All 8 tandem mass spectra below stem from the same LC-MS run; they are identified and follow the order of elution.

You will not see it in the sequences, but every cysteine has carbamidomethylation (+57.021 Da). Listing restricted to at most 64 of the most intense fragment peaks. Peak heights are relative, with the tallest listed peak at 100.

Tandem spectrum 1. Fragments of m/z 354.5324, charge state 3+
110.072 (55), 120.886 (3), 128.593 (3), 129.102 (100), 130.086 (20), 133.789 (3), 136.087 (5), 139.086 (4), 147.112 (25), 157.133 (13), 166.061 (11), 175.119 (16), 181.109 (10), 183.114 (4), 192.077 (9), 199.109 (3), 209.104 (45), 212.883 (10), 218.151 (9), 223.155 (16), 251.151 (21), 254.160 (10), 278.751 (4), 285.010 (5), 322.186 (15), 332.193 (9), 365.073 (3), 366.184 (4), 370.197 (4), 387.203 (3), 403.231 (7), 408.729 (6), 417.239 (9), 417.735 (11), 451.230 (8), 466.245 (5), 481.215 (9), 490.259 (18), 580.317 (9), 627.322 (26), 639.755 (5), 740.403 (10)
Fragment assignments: y1 = 147.112, y2 = 218.151, y3 = 332.193, y4 = 403.231, y5 = 490.259, y6 = 627.322, y7 = 740.403, b3 = 322.186, y1-H2O = 129.102, y1-NH3 = 130.086, y9-NH3++ = 466.245, a2 = 157.133, imm. H = 110.072
Candidates:
  IAHLHSANAK (confidence 0.99)

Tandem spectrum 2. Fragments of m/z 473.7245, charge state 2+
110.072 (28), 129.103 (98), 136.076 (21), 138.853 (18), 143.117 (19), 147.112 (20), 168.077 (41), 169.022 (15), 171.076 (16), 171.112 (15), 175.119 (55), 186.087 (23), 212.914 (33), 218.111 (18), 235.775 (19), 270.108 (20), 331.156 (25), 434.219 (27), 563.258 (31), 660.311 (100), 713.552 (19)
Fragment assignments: y1 = 175.119, y3 = 434.219, y4 = 563.258, y5 = 660.311, b2 = 186.087, b2-H2O = 168.077, b3-NH3 = 270.108
Candidates:
  QGTPEQMR (confidence 0.98)

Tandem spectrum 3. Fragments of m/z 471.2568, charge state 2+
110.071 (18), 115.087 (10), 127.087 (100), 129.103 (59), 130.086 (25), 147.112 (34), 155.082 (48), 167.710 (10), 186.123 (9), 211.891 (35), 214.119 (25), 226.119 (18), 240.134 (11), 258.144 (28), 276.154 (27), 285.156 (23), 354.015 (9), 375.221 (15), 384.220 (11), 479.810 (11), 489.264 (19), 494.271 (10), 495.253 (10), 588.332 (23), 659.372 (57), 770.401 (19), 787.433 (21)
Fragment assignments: y1 = 147.112, y2 = 276.154, y3 = 375.221, y4 = 489.264, y5 = 588.332, y6 = 659.372, y7 = 787.433, b2 = 155.082, y1-H2O = 129.103, y1-NH3 = 130.086, y2-H2O = 258.144, y7-NH3 = 770.401, a2 = 127.087, int(VN-CO) = 186.123, int(VN) = 214.119, int(PQ) = 226.119, int(AVN) = 285.156, int(AVNV) = 384.220
Candidates:
  GPQAVNVEK (confidence 0.99)

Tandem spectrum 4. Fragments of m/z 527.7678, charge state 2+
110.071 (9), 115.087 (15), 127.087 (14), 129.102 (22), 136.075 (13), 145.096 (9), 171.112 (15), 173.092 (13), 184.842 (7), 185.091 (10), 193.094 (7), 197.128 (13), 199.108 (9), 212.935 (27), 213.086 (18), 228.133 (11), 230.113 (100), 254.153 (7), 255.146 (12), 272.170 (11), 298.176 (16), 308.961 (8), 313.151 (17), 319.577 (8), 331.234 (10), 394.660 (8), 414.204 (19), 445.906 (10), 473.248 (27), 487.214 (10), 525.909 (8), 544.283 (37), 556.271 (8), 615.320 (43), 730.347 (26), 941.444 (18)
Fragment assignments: y2 = 272.170, y4 = 473.248, y5 = 544.283, y6 = 615.320, y7 = 730.347, y8++ = 414.204, y10 = 941.444, b2 = 171.112, b3 = 228.133, y2-NH3 = 255.146, int(AAS) = 230.113
Candidates:
  LGGPDAASNPR (confidence 0.99)

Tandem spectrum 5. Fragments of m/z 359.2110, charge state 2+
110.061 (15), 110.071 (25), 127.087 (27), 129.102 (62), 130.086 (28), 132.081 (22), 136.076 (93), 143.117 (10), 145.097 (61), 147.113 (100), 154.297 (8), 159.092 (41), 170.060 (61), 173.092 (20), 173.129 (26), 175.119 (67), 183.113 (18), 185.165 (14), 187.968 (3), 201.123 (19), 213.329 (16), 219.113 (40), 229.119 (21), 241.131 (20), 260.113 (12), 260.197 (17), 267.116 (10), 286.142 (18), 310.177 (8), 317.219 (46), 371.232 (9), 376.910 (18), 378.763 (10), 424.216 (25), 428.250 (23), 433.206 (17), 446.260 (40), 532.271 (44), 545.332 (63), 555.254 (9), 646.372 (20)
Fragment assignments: y1 = 147.113, y2 = 260.197, y3 = 317.219, y4 = 446.260, y5 = 545.332, y6 = 646.372, b2 = 173.092, y1-H2O = 129.102, y1-NH3 = 130.086, y4-H2O = 428.250, a2 = 145.097, int(VEG) = 286.142
Candidates:
  ATVEGLK (confidence 0.99)

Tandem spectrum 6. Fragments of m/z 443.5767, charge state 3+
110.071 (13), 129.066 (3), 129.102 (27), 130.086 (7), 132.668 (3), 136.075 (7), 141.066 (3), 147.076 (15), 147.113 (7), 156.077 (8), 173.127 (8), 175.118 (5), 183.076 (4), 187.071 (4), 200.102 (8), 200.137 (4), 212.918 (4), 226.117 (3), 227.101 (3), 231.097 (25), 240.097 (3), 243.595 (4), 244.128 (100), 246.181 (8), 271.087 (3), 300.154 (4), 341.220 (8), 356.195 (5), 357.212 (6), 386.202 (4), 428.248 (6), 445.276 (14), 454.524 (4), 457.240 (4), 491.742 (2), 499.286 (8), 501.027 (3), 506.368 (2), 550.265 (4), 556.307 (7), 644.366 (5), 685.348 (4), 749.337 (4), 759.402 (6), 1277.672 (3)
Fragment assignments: y1 = 147.113, y2 = 246.181, y4 = 445.276, y6 = 644.366, y7 = 759.402, b2 = 200.137, b4 = 386.202, b5 = 499.286, b7 = 685.348, y1-H2O = 129.102, y1-NH3 = 130.086, y3-NH3 = 357.212, y4-NH3 = 428.248, y5-NH3 = 556.307, int(ADL) = 300.154
Candidates:
  AKADLADAQAQVK (confidence 0.99)

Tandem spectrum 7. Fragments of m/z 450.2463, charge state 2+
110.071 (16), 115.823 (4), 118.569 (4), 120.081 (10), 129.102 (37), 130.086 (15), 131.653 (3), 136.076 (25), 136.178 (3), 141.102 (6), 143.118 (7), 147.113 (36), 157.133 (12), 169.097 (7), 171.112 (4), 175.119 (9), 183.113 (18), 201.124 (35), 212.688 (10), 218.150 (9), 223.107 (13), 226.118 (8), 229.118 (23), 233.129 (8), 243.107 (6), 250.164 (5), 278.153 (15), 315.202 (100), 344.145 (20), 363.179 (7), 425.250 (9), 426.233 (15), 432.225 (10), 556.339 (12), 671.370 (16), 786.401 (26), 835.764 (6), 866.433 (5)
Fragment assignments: y1 = 147.113, y2 = 218.150, y3 = 315.202, y5 = 556.339, y6 = 671.370, y7 = 786.401, b2 = 229.118, b3 = 344.145, y1-H2O = 129.102, y1-NH3 = 130.086, y4-H2O = 425.250, y4-NH3 = 426.233, a2 = 201.124, int(PA-CO) = 141.102, int(PA) = 169.097, int(QP) = 226.118
Candidates:
  LDDIQPAK (confidence 0.99)

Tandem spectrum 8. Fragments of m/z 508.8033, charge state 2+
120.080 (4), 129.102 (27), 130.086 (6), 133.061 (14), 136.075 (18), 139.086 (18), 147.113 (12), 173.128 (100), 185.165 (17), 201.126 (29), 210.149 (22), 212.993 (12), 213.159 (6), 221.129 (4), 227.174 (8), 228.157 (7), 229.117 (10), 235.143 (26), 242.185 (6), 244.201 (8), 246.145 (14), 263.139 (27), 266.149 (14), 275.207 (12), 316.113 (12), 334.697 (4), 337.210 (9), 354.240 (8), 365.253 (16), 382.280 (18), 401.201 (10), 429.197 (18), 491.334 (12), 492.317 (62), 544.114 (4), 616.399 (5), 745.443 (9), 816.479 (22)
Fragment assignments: y1 = 147.113, y2 = 275.207, y5 = 616.399, y6 = 745.443, y7 = 816.479, b2 = 201.126, b4 = 401.201, y1-H2O = 129.102, y1-NH3 = 130.086, a2 = 173.128, int(AED) = 316.113, int(IAED) = 429.197
Candidates:
  SIAEDIIKK (confidence 0.99)

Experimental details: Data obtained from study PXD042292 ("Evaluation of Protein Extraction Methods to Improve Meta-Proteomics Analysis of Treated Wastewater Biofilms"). The study compares protein extraction methods for metaproteomics of reclaimed water biofilms. Six methods (B-PER, RIPA, PreOmics, SDS, AllPrep, Urea) were tested on a mixed culture of four bacteria, and the best four were then applied to non-chlorinated and chlorinated treated wastewater effluent biofilms. enzyme=trypsin. Mass spectrometer used: Q Exactive HF.